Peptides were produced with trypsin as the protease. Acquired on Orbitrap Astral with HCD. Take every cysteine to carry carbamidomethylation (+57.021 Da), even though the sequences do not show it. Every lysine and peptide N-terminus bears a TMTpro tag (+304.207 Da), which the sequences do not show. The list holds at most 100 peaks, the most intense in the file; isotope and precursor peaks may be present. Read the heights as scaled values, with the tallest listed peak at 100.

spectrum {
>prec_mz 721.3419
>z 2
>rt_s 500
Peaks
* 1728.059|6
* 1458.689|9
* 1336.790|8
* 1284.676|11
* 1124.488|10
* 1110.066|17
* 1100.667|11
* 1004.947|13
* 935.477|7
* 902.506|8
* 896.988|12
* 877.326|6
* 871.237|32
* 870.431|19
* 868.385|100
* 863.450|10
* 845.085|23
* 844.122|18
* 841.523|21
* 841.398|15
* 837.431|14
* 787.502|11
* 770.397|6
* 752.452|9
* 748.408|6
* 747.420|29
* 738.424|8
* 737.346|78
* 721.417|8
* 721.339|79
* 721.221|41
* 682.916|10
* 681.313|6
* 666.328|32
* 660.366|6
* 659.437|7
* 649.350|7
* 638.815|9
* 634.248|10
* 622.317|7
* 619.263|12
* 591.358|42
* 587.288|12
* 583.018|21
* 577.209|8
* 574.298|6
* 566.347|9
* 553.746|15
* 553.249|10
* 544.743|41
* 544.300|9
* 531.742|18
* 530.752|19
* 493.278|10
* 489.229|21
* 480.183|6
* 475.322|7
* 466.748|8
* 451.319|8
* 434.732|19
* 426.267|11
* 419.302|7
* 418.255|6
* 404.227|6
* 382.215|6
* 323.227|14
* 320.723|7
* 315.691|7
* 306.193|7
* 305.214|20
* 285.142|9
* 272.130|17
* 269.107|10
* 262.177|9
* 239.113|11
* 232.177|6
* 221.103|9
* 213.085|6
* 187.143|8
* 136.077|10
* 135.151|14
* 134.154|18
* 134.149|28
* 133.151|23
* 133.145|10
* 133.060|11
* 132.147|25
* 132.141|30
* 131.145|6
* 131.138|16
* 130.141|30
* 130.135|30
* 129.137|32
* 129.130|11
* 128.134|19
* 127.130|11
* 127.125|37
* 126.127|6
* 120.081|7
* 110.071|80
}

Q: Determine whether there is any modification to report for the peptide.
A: Modifications to report: none.

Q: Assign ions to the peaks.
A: 868.385 b5+ | 110.071 H immonium | 721.339 parent++ | 737.346 b4+ | 544.743 b7-H2O++ | 127.125 reporter ion | 129.137 reporter ion | 130.141 reporter ion | 130.135 reporter ion | 132.141 reporter ion | 134.149 reporter ion | 132.147 reporter ion | 133.151 reporter ion | 305.214 whole tag | 128.134 reporter ion | 134.154 reporter ion | 131.138 reporter ion | 553.746 b7++ | 135.151 reporter ion | 129.130 reporter ion | 127.130 reporter ion | 493.278 b2+ | 133.145 reporter ion | 120.081 F immonium | 622.317 b3+ | 126.127 reporter ion | 131.145 reporter ion | 574.298 y5+

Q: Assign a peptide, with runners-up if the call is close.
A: MGEDMHTIGF
Confidence: 0.98

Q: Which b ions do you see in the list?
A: b2, b3, b4, b5 and b7.

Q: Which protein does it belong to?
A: Calpain-2 catalytic subunit (CAPN2, P17655), residues 422 to 431.

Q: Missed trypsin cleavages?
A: Zero missed sites.